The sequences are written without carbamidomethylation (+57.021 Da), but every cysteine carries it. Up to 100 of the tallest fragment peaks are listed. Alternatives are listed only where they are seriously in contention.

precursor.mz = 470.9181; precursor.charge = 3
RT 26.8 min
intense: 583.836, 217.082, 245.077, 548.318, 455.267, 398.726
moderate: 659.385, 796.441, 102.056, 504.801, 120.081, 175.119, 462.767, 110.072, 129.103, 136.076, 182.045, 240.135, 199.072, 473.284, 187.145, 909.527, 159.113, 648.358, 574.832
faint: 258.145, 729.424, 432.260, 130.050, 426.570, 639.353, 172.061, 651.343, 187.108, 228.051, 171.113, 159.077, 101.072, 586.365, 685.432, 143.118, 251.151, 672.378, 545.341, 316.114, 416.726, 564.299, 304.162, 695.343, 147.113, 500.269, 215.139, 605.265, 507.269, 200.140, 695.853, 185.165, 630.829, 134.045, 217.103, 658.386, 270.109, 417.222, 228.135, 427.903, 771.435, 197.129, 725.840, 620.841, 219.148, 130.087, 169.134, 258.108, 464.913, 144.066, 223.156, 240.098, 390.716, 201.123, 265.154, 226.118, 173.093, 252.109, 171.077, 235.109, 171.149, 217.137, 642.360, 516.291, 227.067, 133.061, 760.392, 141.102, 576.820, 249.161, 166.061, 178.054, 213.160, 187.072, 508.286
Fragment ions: y1 (175.12); y2 (304.16); y3 (432.26); y4 (545.34); y5 (659.39); y6 (796.44); y6++ (398.73); y7 (909.53); y7++ (455.27); y8++ (504.80); y9++ (548.32); y10++ (583.84); y11++ (648.36); b2 (245.08); b3 (316.11); y5-NH3 (642.36); y10-H2O++ (574.83); y11-H2O++ (639.35); b2-H2O (227.07); b2-NH3 (228.05); a2 (217.08); p-H2O+++ (464.91); int. AS (159.08); int. SV-CO (159.11); int. VL-CO (185.17); int. SV (187.11); int. NL-CO (200.14); int. VL (213.16); int. LH-CO (223.16); int. NL (228.14); int. KE-H2O (240.14); int. LH (251.15); int. HN (252.11); int. KE (258.15); E immonium (102.06); H immonium (110.07)
Matches:
* N(+0.98)EASVLHNLKER	99%
Precursor error: +4.4 ppm
Intensity explained: 66%
Bond coverage: 11 of 11
Taxon: Homo sapiens
Neutral mass: 1409.732 Da
Residues the ladder does not order: none

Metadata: The sample derives from Homo sapiens. Sample conditions: strain: HUVEC; material: endothelial cell lysate immunoprecipitate; treatment: VEGF; time: 60 min; extract: control IP (mouse IgG); method: nanoLC-MS/MS Q Exactive, label-free DDA. The method of fragmentation was HCD.